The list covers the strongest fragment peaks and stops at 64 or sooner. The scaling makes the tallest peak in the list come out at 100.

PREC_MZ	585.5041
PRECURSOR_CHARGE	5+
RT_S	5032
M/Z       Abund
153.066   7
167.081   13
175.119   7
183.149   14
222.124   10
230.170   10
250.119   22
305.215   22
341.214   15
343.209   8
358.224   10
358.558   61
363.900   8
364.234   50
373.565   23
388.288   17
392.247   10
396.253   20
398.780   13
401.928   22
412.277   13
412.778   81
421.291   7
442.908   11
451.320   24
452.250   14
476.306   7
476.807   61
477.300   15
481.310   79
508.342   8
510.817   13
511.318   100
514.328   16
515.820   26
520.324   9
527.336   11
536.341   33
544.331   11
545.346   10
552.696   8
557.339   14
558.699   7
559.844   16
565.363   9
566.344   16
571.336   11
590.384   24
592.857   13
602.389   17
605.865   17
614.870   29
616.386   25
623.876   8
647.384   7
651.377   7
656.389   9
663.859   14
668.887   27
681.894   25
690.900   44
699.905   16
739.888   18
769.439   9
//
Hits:
#1 [TMTpro]-SK[TMTpro]QS[Phospho]PIST[Phospho]PTS[Phospho]PGSLRK[TMTpro]: moderate
#2 [TMTpro]-SK[TMTpro]QS[Phospho]PIS[Phospho]TPTS[Phospho]PGSLRK[TMTpro]: very weak
The site of the modification is ambiguous.
Precursor neutral mass: 2922.484 Da
Fragment assignments, taking the likeliest candidate: 511.32 [b4-H3PO4(2+)], 412.78 [b2(2+)], 481.31 [y6(2+)], 476.81 [b3(2+)], 614.87 [y9-H3PO4(2+)], 515.82 [y7-H3PO4(2+)], 616.39 [b6-H3PO4(2+)], 451.32 [y1], 305.22 [intact tag], 559.84 [b5-H3PO4(2+)], 566.34 [y8-H3PO4(2+)], 663.86 [y9(2+)], 442.91 [y9(3+)], 392.25 [b1]

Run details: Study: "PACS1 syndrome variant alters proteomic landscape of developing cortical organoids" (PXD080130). Taxon: Homo sapiens. Sample conditions: material: cortical organoids. The digesting enzyme was trypsin. Measured on Orbitrap Fusion Lumos (HCD).